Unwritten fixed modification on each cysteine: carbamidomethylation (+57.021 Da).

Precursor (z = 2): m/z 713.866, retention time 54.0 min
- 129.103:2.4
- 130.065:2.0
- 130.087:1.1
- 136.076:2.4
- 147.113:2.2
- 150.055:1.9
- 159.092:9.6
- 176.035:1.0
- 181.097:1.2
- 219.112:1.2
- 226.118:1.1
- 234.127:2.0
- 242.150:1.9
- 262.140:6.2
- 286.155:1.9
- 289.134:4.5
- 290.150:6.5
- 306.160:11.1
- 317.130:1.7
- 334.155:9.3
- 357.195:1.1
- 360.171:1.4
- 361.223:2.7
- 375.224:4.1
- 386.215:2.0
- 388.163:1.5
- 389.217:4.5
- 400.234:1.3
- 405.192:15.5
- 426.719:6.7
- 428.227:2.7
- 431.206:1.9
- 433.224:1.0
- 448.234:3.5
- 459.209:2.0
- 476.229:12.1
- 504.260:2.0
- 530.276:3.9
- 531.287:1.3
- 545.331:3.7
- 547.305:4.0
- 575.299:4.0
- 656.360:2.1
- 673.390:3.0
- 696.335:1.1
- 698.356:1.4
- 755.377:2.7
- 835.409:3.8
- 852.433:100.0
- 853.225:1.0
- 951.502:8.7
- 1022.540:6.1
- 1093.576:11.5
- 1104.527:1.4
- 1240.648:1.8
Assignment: WFAAVPGPTNPNR - near certain, 99%
Modified residues: none | Elemental formula: C66H95N19O17 | Calculated monoisotopic mass: 1425.7153 Da | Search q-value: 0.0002 | Organism: Aspergillus oryzae | Order not shown by the fragments: P8-N10, P11-R13
Marked peaks:
m/z 159.092: Imm-W
m/z 219.112: internal FA
m/z 242.150: internal AAV
m/z 290.150: internal FAA
m/z 306.160: a2
m/z 334.155: b2
m/z 386.215: y3
m/z 389.217: internal FAAV
m/z 405.192: b3
m/z 426.719: y8 2+
m/z 448.234: a4
m/z 476.229: b4
m/z 547.305: a5
m/z 575.299: b5
m/z 698.356: y6
m/z 755.377: y7
m/z 835.409: y8-NH3
m/z 852.433: y8
m/z 951.502: y9
m/z 1022.540: y10
m/z 1093.576: y11
m/z 1240.648: y12

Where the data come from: Species listed for the study: Lathyrus oleraceus and Aspergillus oryzae RIB40. Conditions of this sample: material: aqueous extract of colonized pea; time: 7 days; medium: whole yellow pea (solid-state fermentation). The protease here was trypsin. Instrument: Orbitrap Exploris 480.